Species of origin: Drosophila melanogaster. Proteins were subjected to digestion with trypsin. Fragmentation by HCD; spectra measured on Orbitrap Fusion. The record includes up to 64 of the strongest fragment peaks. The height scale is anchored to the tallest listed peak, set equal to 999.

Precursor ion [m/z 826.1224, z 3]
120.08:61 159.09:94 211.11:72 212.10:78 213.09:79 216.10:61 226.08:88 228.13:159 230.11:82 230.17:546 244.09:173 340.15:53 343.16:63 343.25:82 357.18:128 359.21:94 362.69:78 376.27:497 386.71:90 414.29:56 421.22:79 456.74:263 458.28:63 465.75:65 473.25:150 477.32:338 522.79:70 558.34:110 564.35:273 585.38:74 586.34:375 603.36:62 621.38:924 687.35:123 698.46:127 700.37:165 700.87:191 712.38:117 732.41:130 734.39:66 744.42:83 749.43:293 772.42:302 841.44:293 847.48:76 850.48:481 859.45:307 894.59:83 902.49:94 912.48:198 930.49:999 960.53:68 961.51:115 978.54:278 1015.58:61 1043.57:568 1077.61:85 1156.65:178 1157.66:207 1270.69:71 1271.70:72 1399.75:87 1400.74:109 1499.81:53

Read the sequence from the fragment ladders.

The precursor at m/z 826.1224, charge 3+, has a neutral mass of 2475.345 Da.

y-ion series, C-terminus onward, starting at 19.018 (water plus a proton):
y1 376.27: +357.25 = K(+229.16)
y2 477.32: +101.05 = T
y3 564.35: +87.03 = S
y4 621.38: +57.03 = G
y5 749.43: +128.05 = Q
y6 850.48: +101.05 = T
y7 978.54: +128.06 = Q
y8 1077.61: +99.07 = V
Difference between MH+ and the last y ion: 1398.74 = a gap (residues unknown)

In the b series, reading runs from the N-terminus and begins at a proton (1.007):
b1 359.21: +358.20 = E with the terminal +229.16
b2 473.25: +114.04 = N
b3 586.34: +113.09 = L/I
b4 772.42: +186.08 = W
b5 859.45: +87.03 = S
b6 930.49: +71.04 = A
b7 1043.57: +113.08 = L/I
b8 1156.65: +113.08 = L/I
b9 1270.69: +114.04 = N
b10 1399.75: +129.06 = E

Result: (+229.16)-ENLWSAILNEVQTQGSTK(+229.16), 2475.337 Da (calculated). Note that the steps do not separate L from I.

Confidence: confident
Fragment ions: 159.09 = imm(W) | 212.10 = int QT-H2O | 216.10 = int NE-CO | 226.08 = int NE-H2O | 228.13 = int NL | 230.11 = int QT | 230.17 = cleaved tag | 244.09 = int NE | 343.16 = int NEV | 357.18 = int LNE | 359.21 = b1 | 376.27 = y1 | 473.25 = b2 | 477.32 = y2 | 558.34 = a3 | 564.35 = y3 | 586.34 = b3 | 603.36 = y4-H2O | 621.38 = y4 | 732.41 = y5-NH3 | 744.42 = a4 | 749.43 = y5 | 772.42 = b4 | 841.44 = b5-H2O | 850.48 = y6 | 859.45 = b5 | 902.49 = a6 | 912.48 = b6-H2O | 930.49 = b6 | 960.53 = y7-H2O | 961.51 = y7-NH3 | 978.54 = y7 | 1015.58 = a7 | 1043.57 = b7 | 1077.61 = y8 | 1156.65 = b8 | 1157.66 = b8 13C | 1270.69 = b9 | 1271.70 = b9 13C | 1399.75 = b10 | 1400.74 = b10 13C